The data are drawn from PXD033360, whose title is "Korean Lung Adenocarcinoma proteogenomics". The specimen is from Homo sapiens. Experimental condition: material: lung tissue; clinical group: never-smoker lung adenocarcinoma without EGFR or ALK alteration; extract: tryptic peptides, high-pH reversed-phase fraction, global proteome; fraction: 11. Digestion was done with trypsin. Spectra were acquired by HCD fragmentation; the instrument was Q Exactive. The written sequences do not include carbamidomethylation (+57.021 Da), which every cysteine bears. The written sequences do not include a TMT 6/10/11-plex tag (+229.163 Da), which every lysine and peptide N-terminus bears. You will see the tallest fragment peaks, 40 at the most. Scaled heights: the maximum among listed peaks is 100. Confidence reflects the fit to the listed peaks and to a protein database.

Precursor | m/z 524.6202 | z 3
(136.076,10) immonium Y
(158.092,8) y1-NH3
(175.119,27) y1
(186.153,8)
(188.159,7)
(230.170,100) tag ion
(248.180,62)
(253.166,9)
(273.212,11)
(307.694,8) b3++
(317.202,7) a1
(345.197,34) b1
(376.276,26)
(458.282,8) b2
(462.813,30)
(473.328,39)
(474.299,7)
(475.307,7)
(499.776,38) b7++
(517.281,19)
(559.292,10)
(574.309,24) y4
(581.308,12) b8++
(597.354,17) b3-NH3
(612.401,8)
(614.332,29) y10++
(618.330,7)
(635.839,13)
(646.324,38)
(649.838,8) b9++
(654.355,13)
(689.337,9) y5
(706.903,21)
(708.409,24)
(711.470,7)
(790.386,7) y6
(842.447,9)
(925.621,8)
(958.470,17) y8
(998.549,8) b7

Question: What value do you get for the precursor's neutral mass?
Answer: 1570.839 Da, found by subtracting 1.00728 from the m/z and multiplying the difference by 3.

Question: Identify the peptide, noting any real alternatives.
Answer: DLRPATDYHVR
Estimated confidence: 99%
Lower-ranked matches: none